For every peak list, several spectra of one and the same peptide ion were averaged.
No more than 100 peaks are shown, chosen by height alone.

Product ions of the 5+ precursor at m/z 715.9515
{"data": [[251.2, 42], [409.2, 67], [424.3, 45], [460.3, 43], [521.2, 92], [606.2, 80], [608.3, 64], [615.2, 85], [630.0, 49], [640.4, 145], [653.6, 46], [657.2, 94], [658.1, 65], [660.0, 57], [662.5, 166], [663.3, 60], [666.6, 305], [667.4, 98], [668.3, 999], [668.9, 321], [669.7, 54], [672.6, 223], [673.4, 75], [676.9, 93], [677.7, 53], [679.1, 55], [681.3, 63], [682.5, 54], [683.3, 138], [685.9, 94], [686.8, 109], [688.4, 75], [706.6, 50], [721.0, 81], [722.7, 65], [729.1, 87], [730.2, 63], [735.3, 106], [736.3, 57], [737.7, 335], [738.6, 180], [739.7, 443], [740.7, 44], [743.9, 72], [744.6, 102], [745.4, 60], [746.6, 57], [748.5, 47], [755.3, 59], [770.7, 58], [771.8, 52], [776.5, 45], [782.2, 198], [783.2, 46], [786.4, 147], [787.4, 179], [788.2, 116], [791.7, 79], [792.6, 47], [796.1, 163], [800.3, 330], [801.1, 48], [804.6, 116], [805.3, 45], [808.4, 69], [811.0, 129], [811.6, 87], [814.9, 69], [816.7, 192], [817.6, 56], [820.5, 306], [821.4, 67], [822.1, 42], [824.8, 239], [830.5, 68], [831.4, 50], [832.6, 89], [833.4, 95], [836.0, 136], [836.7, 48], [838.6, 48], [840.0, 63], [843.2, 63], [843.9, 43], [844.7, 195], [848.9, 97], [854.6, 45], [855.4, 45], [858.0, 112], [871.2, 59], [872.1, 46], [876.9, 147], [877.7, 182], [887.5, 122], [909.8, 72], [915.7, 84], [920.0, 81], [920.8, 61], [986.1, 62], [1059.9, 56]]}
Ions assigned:
- y4, 460.3
- y16(3+), 606.2
- y18(3+) or b17(3+), 668.3
- y12(2+), 672.6
- y6, 688.4
- b14(2+) or y7, 816.7
- b6, 820.5
- b6 13C, 821.4
- y15(2+), 844.7
- y8, 915.7
Candidate peptides: {"(ac)-FMNK(ac)SKEGLNNINGEKNDDNNSIVKVEESPK": "30%", "(ac)-FMNKSK(ac)EGLNNINGEKNDDNNSIVKVEESPK": "30%", "(ac)-FMNKSKEGLNNINGEK(ac)NDDNNSIVKVEESPK": "15%", "FMNKSK(ac)EGLNNINGEK(ac)NDDNNSIVKVEESPK": "10%", "anything else": "15%"}
The site of the modification is ambiguous.
Organism: Plasmodium falciparum

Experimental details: The sample is from Plasmodium falciparum. Spectra were acquired by CID fragmentation. The fragment scans are low resolution (about ±0.5 m/z).